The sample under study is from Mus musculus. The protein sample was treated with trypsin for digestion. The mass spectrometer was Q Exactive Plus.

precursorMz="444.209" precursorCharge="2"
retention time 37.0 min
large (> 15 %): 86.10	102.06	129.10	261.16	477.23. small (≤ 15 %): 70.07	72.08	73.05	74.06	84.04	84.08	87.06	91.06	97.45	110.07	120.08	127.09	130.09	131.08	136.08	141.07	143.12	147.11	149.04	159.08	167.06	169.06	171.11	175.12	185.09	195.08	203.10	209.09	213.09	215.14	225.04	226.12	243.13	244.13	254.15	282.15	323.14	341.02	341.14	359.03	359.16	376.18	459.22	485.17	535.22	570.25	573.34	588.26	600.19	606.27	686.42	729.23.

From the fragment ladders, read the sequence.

For precursor m/z 444.209 and charge 2+: neutral mass 886.403 Da.

The y-ion series, read from the C-terminus, with a start of 19.018 (water plus a proton):
y1 147.11: +128.09 = K
y2 261.16: +114.05 = N
y3 376.18: +115.02 = D
y4 477.23: +101.05 = T
y5 606.27: +129.04 = E
From the final y ion to the full peptide (MH+): 281.14 = unidentified residues

b ladder as read from the N-terminus, with a proton (1.007) as the base:
b? 169.06: +168.05 = unidentified residues
b? 282.15: +113.09 = L/I

So far the sequence reads [gap 168.05]LETDNK, with masses in place of the unread parts. Read L as L or I.

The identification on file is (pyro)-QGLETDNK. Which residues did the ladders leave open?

168.05: (pyro)-QG, 168.053 by calculation
Its calculated mass is 886.403 Da, and the precursor gives 886.403.

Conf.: 99%
Ion assignments:
m/z 147.11: y1 +K
m/z 261.16: y2 +N
m/z 376.18: y3 +D
m/z 477.23: y4 +T
m/z 606.27: y5 +E
m/z 169.06: b2 +(pyro)-QG
m/z 282.15: b3 +L
m/z 129.10: y1-18
m/z 130.09: y1-17
m/z 244.13: y2-17
m/z 359.16: y3-17
m/z 459.22: y4-18
m/z 588.26: y5-18
m/z 84.04: a1
m/z 141.07: a2
m/z 254.15: a3
m/z 143.12: internal GL-28
m/z 171.11: internal GL
m/z 215.14: internal LE-28
m/z 243.13: internal LE
m/z 74.06: imm(T)
m/z 84.08: imm(K-17)
m/z 86.10: imm(L/I)
m/z 87.06: imm(N)
m/z 102.06: imm(E)